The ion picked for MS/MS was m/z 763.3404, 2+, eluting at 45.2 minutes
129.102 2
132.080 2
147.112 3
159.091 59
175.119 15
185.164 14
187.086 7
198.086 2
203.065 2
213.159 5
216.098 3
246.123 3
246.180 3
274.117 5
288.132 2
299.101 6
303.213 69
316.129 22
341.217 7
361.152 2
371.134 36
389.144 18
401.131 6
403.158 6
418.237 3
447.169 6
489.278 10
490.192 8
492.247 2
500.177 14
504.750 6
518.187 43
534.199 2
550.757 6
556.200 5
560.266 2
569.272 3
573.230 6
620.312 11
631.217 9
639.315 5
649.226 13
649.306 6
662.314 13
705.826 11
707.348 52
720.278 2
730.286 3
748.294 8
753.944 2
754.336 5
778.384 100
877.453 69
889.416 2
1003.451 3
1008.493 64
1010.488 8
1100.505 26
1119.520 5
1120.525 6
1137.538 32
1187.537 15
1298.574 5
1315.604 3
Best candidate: DSWEMVASMADKR (99%)
Elemental formula: C63H100N18O22S2; Theoretical neutral mass: 1524.6701 Da; From protein: Kelch-like protein 28 (KLHL28, Q9NXS3); Observed mass: 1524.666 Da
Peak identities: 778.384: y7, 303.213: y2, 877.453: y8, 1008.493: y9, 159.091: immonium W, 707.348: y6, 518.187: b4, 371.134: b3-H2O, 1137.538: y10, 316.129: int(WE), 389.144: b3, 175.119: y1, 500.177: b4-H2O, 662.314: y11++, 649.226: b5, 620.312: y5, 705.826: y12++, 489.278: y4, 631.217: b5-H2O, 748.294: b6, 490.192: a4, 447.169: int(WEM), 504.750: y9++, 1120.525: y10-H2O isotope, 403.158: int(SWE), 274.117: int(SW), 754.336: precursor-H2O++, 1119.520: y10-H2O, 418.237: y3, 730.286: b6-H2O, 569.272: y10++, 246.123: int(SW-CO), 534.199: int(SWEM), 361.152: a3, 560.266: y10-H2O++, 288.132: int(WE-CO), 203.065: b2

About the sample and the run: Sample source (organism): Homo sapiens. The proteins were cleaved with trypsin. Ion dissociation was performed by HCD.